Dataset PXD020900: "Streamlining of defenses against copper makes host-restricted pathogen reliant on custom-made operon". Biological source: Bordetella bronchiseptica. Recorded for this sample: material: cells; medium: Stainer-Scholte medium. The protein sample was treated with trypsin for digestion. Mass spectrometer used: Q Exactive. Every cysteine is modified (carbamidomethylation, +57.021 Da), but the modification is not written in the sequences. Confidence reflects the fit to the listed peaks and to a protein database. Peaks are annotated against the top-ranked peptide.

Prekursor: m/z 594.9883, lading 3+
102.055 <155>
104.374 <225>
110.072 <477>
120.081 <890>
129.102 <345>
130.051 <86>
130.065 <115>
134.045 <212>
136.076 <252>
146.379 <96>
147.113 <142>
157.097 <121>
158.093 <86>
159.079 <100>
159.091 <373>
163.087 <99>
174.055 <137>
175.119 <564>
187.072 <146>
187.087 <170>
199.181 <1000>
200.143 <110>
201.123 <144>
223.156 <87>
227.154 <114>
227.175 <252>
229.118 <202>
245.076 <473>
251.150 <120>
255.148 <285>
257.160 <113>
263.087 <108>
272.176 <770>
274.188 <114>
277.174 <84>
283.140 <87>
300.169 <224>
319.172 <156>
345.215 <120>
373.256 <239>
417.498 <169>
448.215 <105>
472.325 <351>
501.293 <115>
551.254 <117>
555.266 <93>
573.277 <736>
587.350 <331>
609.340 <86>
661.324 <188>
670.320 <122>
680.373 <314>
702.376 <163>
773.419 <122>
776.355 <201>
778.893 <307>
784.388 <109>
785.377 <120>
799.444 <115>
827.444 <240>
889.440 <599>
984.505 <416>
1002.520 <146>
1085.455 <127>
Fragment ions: 199.181 a2 | 120.081 imm F | 573.277 internal-PFRGD | 175.119 y1 | 984.505 y9 | 472.325 y4 | 587.350 y5 | 778.893 y14++ | 227.175 b2 | 373.256 y3 | 702.376 y6 | 773.419 y7 | 799.444 b7 | 274.188 y2 | 257.160 y2-NH3 | 283.140 internal-PNA | 158.093 y1-NH3
Proposed sequence: LLPFRGDPNADDVVVR - 99%
Mods: none
Calculated mass: 1781.9424 Da
Explained intensity: 39%
Backbone bonds with an ion: 9 of 15
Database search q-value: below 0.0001